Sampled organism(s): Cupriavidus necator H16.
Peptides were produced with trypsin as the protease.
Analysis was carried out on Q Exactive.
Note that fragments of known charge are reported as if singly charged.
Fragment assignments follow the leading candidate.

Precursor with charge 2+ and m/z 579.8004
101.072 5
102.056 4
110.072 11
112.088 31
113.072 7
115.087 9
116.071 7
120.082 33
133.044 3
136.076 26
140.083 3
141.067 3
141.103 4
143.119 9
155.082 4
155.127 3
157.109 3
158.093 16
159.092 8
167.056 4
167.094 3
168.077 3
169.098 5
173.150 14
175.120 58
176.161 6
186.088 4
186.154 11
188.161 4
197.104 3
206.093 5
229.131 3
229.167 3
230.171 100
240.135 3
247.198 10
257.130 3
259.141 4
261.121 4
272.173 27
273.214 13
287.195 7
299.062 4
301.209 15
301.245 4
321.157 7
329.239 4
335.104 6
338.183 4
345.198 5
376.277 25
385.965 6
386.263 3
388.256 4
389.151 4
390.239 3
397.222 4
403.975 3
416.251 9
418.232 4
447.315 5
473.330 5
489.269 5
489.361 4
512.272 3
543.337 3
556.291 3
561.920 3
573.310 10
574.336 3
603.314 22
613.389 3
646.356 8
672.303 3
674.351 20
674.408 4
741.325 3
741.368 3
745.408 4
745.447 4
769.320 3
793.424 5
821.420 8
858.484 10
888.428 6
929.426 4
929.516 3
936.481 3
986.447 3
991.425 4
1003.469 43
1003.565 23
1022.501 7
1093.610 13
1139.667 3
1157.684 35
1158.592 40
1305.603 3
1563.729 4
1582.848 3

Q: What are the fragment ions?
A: 175.120: y1 +R | 338.183: y2 +Y | 556.291: y4 +AF | 741.368: y6 +AN | 287.195: b1 +(+229.16)-G | 418.232: b2 +M | 489.269: b3 +A | 603.314: b4 +N | 674.351: b5 +A | 821.420: b6 +F | 157.109: y1-H2O | 158.093: y1-NH3 | 321.157: y2-NH3 | 390.239: a2 | 646.356: a5 | 793.424: a6 | 1158.592: prec | 112.088: immonium R-NH3 | 120.082: immonium F | 136.076: immonium Y | 230.171: whole tag

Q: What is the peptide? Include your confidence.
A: (+229.16)-GMANAFYR - 98%